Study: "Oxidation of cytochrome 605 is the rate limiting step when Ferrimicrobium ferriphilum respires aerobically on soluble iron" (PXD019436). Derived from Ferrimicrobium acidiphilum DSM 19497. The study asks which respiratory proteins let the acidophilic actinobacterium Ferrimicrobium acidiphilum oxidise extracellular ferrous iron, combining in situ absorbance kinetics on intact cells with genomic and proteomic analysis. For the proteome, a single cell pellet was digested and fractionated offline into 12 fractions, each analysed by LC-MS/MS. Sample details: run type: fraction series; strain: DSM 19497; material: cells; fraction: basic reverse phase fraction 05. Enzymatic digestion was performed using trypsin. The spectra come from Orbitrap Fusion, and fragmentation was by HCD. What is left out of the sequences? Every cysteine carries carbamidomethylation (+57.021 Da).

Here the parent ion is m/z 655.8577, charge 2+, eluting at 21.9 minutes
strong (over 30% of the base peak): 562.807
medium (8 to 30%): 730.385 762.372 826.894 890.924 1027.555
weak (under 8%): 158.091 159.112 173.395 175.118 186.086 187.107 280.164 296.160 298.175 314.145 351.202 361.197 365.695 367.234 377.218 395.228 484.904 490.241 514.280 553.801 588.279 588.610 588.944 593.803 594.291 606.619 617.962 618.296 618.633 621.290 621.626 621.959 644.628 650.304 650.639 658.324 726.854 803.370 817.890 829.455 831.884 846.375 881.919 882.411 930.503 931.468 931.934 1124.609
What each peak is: 175.118 y1 +R; 730.385 y7; 365.695 y7^2; 829.455 y8 +V; 930.503 y9 +T; 1027.555 y10 +P; 514.280 y10^2; 1124.609 y11 +P; 562.807 y11^2; 187.107 b2 +SV; 158.091 y1-NH3; 553.801 y11-H2O^2; 159.112 a2; 280.164 internal PTV-H2O; 296.160 internal PPT; 298.175 internal PTV; 395.228 internal VPPT
First choice: SVPPTVPASTQAR [confident]
Formula: C56H95N17O19
Intensity explained: 62%
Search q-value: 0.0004
Measured neutral mass: 1309.701 Da
Stretches of unproven order: S1-V2, P7-A12